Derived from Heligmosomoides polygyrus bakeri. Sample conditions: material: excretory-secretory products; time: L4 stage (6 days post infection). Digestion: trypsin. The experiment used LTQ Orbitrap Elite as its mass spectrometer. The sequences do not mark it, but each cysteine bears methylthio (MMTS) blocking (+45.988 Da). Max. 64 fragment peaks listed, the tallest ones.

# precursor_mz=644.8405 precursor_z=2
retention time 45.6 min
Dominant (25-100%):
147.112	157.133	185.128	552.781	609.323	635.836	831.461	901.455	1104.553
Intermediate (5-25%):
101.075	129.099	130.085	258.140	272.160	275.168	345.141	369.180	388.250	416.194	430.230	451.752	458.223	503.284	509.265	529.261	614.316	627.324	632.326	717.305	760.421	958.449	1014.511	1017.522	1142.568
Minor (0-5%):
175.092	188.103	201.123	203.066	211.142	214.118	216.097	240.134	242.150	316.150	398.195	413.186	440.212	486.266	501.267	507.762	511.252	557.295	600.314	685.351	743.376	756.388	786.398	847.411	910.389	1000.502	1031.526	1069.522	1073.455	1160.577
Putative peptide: ALSDAAKEDLQK
Estimated probability: 99%
Runners-up: none in contention
Modified residues: none
Elemental formula: C54H93N15O21
Calculated mass: 1287.6670 Da
Precursor error: -0.5 ppm
Share of listed intensity explained: 84%
Backbone bonds with an ion: 11 of 11
Precursor neutral mass: 1287.666 Da
Order not shown by the fragments: none
Labelled peaks: 130.09 is y1-NH3, 147.11 is y1, 157.13 is a2, 185.13 is b2, 201.12 is int. LS, 203.07 is int. SD, 242.15 is int. LQ, 258.14 is y2-NH3, 272.16 is b3, 275.17 is y2, 316.15 is int. LSD, 345.14 is int. SDAA, 369.18 is b4-H2O, 388.25 is y3, 430.23 is a5, 440.21 is b5-H2O, 451.75 is y8 2+, 458.22 is b5, 501.27 is a6, 503.28 is y4, 507.76 is b10 2+, 509.27 is y9 2+, 511.25 is b6-H2O, 529.26 is b6, 552.78 is y10 2+, 600.31 is y11-H2O 2+, 609.32 is y11 2+, 614.32 is y5-H2O, 632.33 is y5, 635.84 is parent-H2O 2+, 760.42 is y6, 786.40 is b8, 831.46 is y7, 1000.50 is y9-NH3, 1014.51 is b10, 1017.52 is y9, 1104.55 is y10, 1142.57 is b11